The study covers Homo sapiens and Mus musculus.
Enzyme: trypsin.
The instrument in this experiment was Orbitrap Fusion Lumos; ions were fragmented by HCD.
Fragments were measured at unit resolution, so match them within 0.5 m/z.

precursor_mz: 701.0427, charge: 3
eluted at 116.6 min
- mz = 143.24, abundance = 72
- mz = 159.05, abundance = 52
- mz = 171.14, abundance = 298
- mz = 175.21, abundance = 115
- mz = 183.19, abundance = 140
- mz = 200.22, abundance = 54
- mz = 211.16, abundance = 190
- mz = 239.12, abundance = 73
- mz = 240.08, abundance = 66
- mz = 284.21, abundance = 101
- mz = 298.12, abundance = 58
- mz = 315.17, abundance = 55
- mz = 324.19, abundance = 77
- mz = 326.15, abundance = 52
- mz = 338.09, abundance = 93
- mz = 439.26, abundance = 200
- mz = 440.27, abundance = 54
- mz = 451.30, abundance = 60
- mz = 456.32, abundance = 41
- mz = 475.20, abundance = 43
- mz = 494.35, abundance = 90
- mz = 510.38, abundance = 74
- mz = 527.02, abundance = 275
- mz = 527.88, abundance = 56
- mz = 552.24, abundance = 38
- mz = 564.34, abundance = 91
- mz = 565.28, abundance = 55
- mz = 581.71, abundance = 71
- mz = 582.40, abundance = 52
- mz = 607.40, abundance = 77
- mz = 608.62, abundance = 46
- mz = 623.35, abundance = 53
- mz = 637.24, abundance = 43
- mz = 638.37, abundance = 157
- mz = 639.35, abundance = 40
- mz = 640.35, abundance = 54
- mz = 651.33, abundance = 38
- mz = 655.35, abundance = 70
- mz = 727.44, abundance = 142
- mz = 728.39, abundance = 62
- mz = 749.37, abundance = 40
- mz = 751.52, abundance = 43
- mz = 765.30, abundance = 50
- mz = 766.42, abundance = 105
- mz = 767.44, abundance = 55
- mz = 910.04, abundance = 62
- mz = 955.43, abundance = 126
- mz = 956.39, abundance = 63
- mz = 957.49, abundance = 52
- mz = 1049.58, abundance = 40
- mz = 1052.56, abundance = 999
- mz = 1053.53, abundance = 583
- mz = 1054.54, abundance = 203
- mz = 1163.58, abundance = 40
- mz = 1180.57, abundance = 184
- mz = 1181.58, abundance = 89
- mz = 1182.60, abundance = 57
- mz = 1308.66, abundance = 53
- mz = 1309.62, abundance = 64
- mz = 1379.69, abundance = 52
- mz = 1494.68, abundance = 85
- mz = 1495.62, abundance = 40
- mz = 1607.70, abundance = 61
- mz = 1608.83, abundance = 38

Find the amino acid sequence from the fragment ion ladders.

A precursor at m/z 701.0427 with charge 3+ means a neutral mass of 2100.106 Da.

y series, reading in from the C-terminus, initial value water plus a proton (19.018):
y1 175.21: +156.19 = R
y2 338.09: +162.88 = Y
y3 451.30: +113.21 = L/I
y4 564.34: +113.04 = L/I
y5 727.44: +163.10 = Y
y6 955.43: +227.99 = C(+125.05)
y7 1052.56: +97.13 = P
y8 1180.57: +128.01 = K/Q
y9 1308.66: +128.09 = K/Q
y10 1379.69: +71.03 = A
y11 1494.68: +114.99 = D
y12 1607.70: +113.02 = L/I
What is left from the last y ion to MH+: 493.41 = a gap, left open

With a proton (1.007) as the starting point, the b ladder from the N-terminus reads:
b2 171.14: +170.13 = perhaps A + V, or G + L/I (order unknown)
b3 284.21: +113.07 = L/I
b5 494.35: +210.14 = perhaps L/I + P (order unknown)
b6 607.40: +113.05 = L/I
b? 1049.58: +442.18 = a gap, left open

That gives [170.13 Da]L[210.14 Da]LDA(K/Q)(K/Q)PC[+125.0477]YLLYR; these steps do not settle the rest. Leu and Ile weigh the same, so both are written L.

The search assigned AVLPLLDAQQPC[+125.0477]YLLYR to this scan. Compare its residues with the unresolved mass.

170.13: AV, 170.106 by calculation
210.14: PL, 210.137 by calculation
Peptide mass: 2100.108 Da (calculated).

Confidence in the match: confident, 99%
Peak labels: 171.14: b(2) | 175.21: y(1) | 284.21: b(3) | 338.09: y(2) | 451.30: y(3) | 494.35: b(5) | 527.02: y(7)^2 | 564.34: y(4) | 607.40: b(6) | 727.44: y(5) | 728.39: y(5) 13C | 955.43: y(6) | 956.39: y(6) 13C | 1049.58: b(10) | 1052.56: y(7) | 1053.53: y(7) 13C | 1163.58: y(8)-NH3 | 1180.57: y(8) | 1181.58: y(8) 13C | 1308.66: y(9) | 1379.69: y(10) | 1494.68: y(11) | 1495.62: y(11) 13C | 1607.70: y(12) | 1608.83: y(12) 13C